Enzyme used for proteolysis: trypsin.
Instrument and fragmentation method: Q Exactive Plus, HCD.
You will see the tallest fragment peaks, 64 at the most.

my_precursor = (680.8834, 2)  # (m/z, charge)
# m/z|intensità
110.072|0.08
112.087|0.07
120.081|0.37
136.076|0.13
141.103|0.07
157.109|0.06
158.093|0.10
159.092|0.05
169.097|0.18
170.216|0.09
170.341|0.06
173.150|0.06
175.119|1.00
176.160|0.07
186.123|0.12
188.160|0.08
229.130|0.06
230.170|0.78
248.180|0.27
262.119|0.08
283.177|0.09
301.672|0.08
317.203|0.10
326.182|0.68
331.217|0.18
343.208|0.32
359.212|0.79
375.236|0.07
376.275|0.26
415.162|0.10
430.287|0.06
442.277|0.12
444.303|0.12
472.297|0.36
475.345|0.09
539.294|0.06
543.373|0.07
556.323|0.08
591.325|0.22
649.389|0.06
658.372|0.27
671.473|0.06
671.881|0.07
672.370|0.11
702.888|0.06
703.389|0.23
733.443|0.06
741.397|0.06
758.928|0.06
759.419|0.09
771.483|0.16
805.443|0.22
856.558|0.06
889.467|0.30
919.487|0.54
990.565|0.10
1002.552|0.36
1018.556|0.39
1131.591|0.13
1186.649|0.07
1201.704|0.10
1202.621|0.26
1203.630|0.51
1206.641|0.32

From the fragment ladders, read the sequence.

The precursor ion (m/z 680.8834, charge 2+) has a neutral mass of 1359.752 Da.

The y ions, taken from the C-terminus, build up from water plus a proton (19.018):
y1 175.119: +156.101 = R
y3 343.208: +168.089 = perhaps A + P (order unknown)
y4 442.277: +99.069 = V
y5 556.323: +114.046 = N
y6 703.389: +147.066 = F
y7 889.467: +186.078 = W
y8 1002.552: +113.085 = L/I
Subtracting the last y ion from MH+: 358.21 = E with the terminal +229.16

b-ion ladder, read starting at the N-terminus, from a single proton (1.007):
b1 359.212: +358.205 = E with the terminal +229.16
b2 472.297: +113.085 = L/I
b3 658.372: +186.075 = W
b4 805.443: +147.071 = F
b5 919.487: +114.044 = N
b6 1018.556: +99.069 = V
b8 1186.649: +168.093 = perhaps A + P (order unknown)
From the last b ion to the whole peptide (MH+ - H2O): 156.10 = R

So far the sequence reads (+229.16)-ELWFNV<168.093>R, with masses in place of the unread parts. Any L could be I.

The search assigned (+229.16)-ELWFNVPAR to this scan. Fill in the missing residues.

- PA: calculated 168.090, observed 168.093
The whole peptide comes to 1359.750 Da, against 1359.752 measured.

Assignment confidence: 0.99
Peak annotations:
112.087 → imm(R-NH3)
120.081 → imm(F)
141.103 → int. PA-CO
157.109 → y1-H2O
158.093 → y1-NH3
159.092 → imm(W)
169.097 → int. PA
175.119 → y1
229.130 → y2-NH3
230.170 → tag ion
262.119 → int. FN
326.182 → y3-NH3
331.217 → a1
343.208 → y3
359.212 → b1
442.277 → y4
444.303 → a2
472.297 → b2
539.294 → y5-NH3
556.323 → y5
658.372 → b3
671.881 → parent-H2O²⁺
672.370 → parent-NH3²⁺
703.389 → y6
805.443 → b4
889.467 → y7
919.487 → b5
990.565 → a6
1002.552 → y8
1018.556 → b6
1186.649 → b8